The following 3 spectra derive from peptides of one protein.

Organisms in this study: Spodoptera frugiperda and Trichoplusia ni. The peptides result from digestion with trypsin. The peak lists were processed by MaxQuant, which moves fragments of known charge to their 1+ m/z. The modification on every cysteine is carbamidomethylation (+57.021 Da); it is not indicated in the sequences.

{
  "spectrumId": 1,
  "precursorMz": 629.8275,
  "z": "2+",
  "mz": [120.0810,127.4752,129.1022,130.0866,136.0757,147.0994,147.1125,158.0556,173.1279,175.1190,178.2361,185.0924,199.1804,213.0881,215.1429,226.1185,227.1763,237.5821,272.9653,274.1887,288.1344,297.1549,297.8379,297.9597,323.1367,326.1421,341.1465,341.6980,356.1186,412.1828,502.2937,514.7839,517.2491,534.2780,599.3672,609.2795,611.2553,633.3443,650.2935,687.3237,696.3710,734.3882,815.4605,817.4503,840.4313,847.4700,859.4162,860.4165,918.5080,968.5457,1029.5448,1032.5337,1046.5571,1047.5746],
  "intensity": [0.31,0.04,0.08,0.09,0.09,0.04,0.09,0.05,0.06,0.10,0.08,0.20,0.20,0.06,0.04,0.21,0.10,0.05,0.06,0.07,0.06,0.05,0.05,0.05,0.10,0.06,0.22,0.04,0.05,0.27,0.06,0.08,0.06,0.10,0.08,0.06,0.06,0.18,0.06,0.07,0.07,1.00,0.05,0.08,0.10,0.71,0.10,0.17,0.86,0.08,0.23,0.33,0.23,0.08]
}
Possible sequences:
1. DPQALTVMEVR	99%
Annotation:
y1: 175.1190
y2: 274.1887
y4: 534.2780
y5: 633.3443
y6: 734.3882
y7: 847.4700
y8: 918.5080
y9: 1046.5571
b2: 213.0881
b3: 341.1465
b4: 412.1828
y4-NH3: 517.2491
y9-NH3: 1029.5448
y9-H2O++: 514.7839
b3-H2O: 323.1367
b6-NH3: 609.2795
a2: 185.0924
internal PQ: 226.1185
internal PQA: 297.1549

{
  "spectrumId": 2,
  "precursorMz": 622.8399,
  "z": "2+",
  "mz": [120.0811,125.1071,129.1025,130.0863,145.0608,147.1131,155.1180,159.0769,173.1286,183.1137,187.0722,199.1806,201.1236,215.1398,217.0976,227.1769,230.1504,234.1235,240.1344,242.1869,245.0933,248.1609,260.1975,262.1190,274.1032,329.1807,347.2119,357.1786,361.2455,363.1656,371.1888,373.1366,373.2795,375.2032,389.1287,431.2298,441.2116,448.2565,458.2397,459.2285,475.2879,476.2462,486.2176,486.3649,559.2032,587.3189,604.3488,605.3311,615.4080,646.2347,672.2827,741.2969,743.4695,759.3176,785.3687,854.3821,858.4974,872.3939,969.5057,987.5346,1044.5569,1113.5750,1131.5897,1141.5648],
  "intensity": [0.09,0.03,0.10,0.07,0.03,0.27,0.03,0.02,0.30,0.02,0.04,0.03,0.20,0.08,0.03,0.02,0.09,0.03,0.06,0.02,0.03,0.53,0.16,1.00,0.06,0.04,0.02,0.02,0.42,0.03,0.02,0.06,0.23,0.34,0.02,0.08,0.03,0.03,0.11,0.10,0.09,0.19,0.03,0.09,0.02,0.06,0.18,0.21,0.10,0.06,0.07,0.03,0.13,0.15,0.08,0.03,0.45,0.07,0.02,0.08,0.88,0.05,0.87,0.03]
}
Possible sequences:
1. LSGEDQEIILK	99%
Annotation:
y1: 147.1131
y2: 260.1975
y3: 373.2795
y4: 486.3649
y5: 615.4080
y6: 743.4695
y7: 858.4974
y8: 987.5346
y9: 1044.5569
y10: 1131.5897
b2: 201.1236
b7: 759.3176
b8: 872.3939
y1-H2O: 129.1025
y1-NH3: 130.0863
y2-H2O: 242.1869
y10-H2O: 1113.5750
b2-H2O: 183.1137
b3-H2O: 240.1344
b7-H2O: 741.2969
b8-H2O: 854.3821
a2: 173.1286
a3: 230.1504
internal SG: 145.0608
internal GE-CO: 159.0769
internal GE: 187.0722
internal II-CO: 199.1806
internal II: 227.1769
internal SGE: 274.1032
internal EDQ: 373.1366
internal SGED: 389.1287
internal DQEI: 486.2176

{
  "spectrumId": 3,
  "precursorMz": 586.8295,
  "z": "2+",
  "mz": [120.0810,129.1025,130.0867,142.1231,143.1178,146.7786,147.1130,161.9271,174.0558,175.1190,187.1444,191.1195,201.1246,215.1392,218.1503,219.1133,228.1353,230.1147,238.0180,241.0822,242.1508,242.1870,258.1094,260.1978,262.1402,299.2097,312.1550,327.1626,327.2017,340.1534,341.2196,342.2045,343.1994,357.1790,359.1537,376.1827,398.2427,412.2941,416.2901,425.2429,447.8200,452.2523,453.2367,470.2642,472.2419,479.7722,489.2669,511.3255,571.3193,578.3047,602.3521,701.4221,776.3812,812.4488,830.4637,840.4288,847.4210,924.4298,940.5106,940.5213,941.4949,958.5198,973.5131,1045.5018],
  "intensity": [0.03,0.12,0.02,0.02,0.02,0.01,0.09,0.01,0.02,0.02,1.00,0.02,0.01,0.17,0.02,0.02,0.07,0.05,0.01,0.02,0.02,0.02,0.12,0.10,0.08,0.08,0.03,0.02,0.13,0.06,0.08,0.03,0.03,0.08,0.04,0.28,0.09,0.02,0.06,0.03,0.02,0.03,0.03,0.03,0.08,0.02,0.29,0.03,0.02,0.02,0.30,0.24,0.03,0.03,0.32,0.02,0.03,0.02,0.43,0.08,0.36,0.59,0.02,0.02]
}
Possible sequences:
1. TIQEVLINDK	99%
Annotation:
y1: 147.1130
y2: 262.1402
y3: 376.1827
y4: 489.2669
y5: 602.3521
y6: 701.4221
y7: 830.4637
y8: 958.5198
b2: 215.1392
b3: 343.1994
b4: 472.2419
y1-H2O: 129.1025
y1-NH3: 130.0867
y3-NH3: 359.1537
y6-H2O++: 342.2045
y7-H2O: 812.4488
y8-H2O: 940.5106
y8-NH3: 941.4949
a2: 187.1444
internal IN: 228.1353
internal QE-CO: 230.1147
internal IQ: 242.1508
internal QE: 258.1094
internal LIN: 341.2196
internal QEV: 357.1790
internal IQEV: 470.2642

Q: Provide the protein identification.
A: Centromere-associated protein E-like isoform X1 (LOC113505257, A0A7E5WSC0, Trichoplusia ni).